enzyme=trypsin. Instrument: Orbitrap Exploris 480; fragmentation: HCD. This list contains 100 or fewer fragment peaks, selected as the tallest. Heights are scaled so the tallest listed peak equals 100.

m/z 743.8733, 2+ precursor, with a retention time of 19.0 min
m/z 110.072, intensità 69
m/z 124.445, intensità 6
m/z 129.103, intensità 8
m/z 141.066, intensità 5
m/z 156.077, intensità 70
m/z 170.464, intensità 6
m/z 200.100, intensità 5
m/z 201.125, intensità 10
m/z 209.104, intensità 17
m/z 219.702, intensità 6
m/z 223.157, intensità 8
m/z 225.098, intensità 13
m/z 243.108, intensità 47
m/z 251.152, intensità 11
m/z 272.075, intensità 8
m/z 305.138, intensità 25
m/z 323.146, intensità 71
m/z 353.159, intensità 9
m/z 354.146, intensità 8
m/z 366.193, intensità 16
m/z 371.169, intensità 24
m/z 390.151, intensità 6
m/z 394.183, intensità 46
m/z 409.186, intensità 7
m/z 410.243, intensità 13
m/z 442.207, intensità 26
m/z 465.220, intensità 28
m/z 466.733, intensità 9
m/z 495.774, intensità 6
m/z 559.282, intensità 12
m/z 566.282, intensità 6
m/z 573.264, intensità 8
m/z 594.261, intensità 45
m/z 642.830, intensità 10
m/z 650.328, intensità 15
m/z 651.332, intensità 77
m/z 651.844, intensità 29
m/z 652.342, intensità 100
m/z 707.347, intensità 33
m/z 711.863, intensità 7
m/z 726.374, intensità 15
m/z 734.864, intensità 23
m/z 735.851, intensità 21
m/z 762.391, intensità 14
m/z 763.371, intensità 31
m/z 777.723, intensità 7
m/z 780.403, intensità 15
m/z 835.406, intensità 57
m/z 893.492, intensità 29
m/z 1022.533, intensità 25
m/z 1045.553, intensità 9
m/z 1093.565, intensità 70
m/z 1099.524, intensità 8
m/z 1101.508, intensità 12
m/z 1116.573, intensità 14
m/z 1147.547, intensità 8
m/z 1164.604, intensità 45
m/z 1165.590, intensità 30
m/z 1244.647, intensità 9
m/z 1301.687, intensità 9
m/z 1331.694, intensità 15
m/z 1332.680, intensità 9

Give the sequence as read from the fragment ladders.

Precursor m/z = 743.8733, charge = 2+, neutral mass = 1485.732 Da.

y series from the C-terminal end, starting value H2O + H+ (19.018):
y1 156.077: +137.059 = H
y2 243.108: +87.031 = S
y3 371.169: +128.061 = Q
y4 442.207: +71.038 = A
y6 652.342: +210.135 = perhaps L/I + P (order unknown)
y7 780.403: +128.061 = Q
y8 893.492: +113.089 = L/I
y9 1022.533: +129.041 = E
y10 1093.565: +71.032 = A
y11 1164.604: +71.039 = A
MH+ exceeds the last y ion by 322.14, corresponding to a stretch of undetermined residues

b-ion series, N-terminus onward, starting at 1.007 (a proton):
b ion 323.146: +322.139 = a stretch of undetermined residues
b ion 394.183: +71.037 = A
b ion 465.220: +71.037 = A
b ion 594.261: +129.041 = E
b ion 707.347: +113.086 = L/I
b ion 835.406: +128.059 = Q
b ion 1045.553: +210.147 = perhaps L/I + P (order unknown)
b ion 1116.573: +71.020 = A
b ion 1244.647: +128.074 = Q
Step from the final b ion to the whole peptide (MH+ - H2O): 224.08 = perhaps H + S (order unknown)

From these steps alone: [322.139]AAELQ[210.147]AQSH. Leu and Ile weigh the same, so both are written L.

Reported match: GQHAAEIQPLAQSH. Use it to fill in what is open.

GQH weighs 322.139, for the gap of 322.139.
PL weighs 210.137, for the gap of 210.147.
The whole peptide comes to 1485.732 Da, against 1485.732 measured.

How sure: secure
Ion assignments:
156.077 y(1)
243.108 y(2)
371.169 y(3)
442.207 y(4)
652.342 y(6)
780.403 y(7)
893.492 y(8)
1022.533 y(9)
1093.565 y(10)
1164.604 y(11)
651.332 y(12)++
323.146 b(3)
394.183 b(4)
465.220 b(5)
594.261 b(6)
707.347 b(7)
835.406 b(8)
466.733 b(9)++
1045.553 b(10)
1116.573 b(11)
1244.647 b(12)
225.098 y(2)-H2O
353.159 y(3)-H2O
354.146 y(3)-NH3
762.391 y(7)-H2O
763.371 y(7)-NH3
642.830 y(12)-NH3++
305.138 b(3)-H2O
734.864 precursor-H2O++
209.104 int(HA)
409.186 int(HAAE)
410.243 int(QPLA)
110.072 H immonium